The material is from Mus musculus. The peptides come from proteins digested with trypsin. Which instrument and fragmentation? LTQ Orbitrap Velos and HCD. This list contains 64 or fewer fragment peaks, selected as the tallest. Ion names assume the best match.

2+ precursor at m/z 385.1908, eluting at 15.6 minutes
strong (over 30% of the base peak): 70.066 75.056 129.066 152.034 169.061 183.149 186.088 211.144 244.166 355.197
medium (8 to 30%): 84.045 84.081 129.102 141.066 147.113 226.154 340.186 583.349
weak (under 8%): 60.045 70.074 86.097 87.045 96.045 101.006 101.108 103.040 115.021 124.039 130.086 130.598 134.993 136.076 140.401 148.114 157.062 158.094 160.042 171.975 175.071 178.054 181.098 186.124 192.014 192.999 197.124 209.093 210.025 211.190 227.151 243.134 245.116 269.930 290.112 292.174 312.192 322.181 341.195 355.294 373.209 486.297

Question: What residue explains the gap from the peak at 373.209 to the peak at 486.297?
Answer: Gap: 113.088 | Match: leucine or isoleucine (L/I) | Residue mass: 113.084

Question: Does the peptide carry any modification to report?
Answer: Yes, this peptide has cyclisation to pyroglutamate on the N-terminus.

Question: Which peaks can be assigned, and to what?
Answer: y1 147.113, y2 244.166, y3 373.209, y4 486.297, b2 169.061, y1-H2O 129.102, y1-NH3 130.086, y2-H2O 226.154, y3-H2O 355.197, b2-NH3 152.034, a1 84.045, a2 141.066, internal LE 243.134, internal LEP 340.186, imm P 70.066, imm K-NH3 84.081, imm L/I 86.097, imm K 101.108, y1 iso1 148.114

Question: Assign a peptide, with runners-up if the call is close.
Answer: (-17.03)-QGDLEPK
How sure: 0.98

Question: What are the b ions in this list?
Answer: b2.